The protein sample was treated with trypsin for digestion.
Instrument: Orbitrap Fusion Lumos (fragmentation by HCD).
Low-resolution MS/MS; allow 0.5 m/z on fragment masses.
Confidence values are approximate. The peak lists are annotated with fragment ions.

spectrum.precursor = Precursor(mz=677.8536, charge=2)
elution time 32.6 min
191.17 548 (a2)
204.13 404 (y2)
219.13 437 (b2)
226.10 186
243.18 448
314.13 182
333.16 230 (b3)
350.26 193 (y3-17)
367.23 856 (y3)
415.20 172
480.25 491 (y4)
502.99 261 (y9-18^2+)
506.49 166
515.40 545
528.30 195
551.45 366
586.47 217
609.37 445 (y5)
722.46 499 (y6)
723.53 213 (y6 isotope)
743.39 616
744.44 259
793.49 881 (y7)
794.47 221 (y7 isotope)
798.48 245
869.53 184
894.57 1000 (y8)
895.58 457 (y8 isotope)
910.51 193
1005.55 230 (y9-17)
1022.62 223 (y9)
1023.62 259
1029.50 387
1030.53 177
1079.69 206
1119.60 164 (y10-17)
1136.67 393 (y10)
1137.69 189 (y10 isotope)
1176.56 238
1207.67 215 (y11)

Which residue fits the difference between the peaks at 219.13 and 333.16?
It works out to 114.03, which fits asparagine (N) (residue mass 114.04).

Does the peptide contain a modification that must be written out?
None.

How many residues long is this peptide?
12 residues.

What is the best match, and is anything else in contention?
- FANQTALELYGK | 99%

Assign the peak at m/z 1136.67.
The peak at m/z 1136.67 is y10: the last 10 residues (NQTALELYGK), charge 1+.

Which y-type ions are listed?
y2, y3, y4, y5, y6, y7, y8, y9, y10 and y11.

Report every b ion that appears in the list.
b2 and b3.